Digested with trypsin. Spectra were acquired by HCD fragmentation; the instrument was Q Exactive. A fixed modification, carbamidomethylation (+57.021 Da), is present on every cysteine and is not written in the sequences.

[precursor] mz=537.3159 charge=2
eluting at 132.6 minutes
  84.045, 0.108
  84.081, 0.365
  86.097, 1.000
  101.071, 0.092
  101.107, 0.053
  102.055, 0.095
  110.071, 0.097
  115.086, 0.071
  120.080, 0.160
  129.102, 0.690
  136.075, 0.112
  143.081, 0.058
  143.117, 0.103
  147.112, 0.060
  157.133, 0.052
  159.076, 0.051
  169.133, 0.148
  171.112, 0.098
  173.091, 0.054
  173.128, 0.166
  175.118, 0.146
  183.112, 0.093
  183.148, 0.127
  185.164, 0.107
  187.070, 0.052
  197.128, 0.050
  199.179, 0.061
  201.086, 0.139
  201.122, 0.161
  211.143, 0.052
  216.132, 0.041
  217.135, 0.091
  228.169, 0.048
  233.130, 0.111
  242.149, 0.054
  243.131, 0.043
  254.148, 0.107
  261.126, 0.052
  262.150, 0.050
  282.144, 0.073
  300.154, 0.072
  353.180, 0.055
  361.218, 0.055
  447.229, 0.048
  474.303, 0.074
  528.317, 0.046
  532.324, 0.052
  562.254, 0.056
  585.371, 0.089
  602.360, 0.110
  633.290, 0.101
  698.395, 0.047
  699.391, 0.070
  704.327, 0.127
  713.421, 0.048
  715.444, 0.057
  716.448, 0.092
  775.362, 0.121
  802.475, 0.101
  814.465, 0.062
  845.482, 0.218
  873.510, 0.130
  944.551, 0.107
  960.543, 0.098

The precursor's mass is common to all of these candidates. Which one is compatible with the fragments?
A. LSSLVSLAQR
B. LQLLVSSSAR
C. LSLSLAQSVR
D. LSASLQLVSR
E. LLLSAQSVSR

D fits best. b and y ions matched: 4 for A, 3 for B, 7 for C, 11 for D and 5 for E.

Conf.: confident, 99%
Annotation: 84.045: imm Q-NH3 | 86.097: imm L/I | 101.071: imm Q | 173.128: a2+ | 175.118: y1+ | 183.112: b2-H2O+ | 201.122: b2+ | 254.148: b3-H2O+ | 262.150: y2+ | 361.218: y3+ | 474.303: y4+ | 528.317: precursor-H2O++ | 602.360: y5+ | 713.421: b7+ | 715.444: y6+ | 802.475: y7+ | 873.510: y8+ | 960.543: y9+